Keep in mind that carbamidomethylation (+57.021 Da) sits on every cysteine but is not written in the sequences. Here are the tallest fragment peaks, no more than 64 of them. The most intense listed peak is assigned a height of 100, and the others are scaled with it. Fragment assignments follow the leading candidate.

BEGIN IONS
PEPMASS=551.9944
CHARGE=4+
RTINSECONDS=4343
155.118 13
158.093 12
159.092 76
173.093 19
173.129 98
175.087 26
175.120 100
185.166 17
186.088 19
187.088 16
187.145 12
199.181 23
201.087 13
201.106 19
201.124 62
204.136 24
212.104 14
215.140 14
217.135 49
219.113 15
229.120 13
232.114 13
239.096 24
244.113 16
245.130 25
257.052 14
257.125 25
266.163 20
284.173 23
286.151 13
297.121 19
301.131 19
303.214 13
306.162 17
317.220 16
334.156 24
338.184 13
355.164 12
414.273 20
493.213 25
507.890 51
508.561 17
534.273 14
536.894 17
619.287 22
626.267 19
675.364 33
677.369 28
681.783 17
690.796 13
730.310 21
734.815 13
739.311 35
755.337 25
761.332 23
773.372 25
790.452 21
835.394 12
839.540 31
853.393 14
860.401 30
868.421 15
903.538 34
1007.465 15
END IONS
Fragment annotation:
mz,ion
159.09,W immonium
257.13,b3
266.16,y2-H2O
284.17,y2
626.27,y9-NH3²⁺
734.82,y11²⁺
853.39,y6
Sequences that fit:
#1 AGQFWFAEDYHQDYYHK 0.90
Precursor mass error: +4.4 ppm

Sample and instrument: Species listed for the study: Candidatus Kuenenia stuttgartensis and Candidatus Brocadia sapporoensis. Sample details: material: enrichment culture biomass. Digestion protease: trypsin. The instrument was Q Exactive, and the fragmentation method was HCD.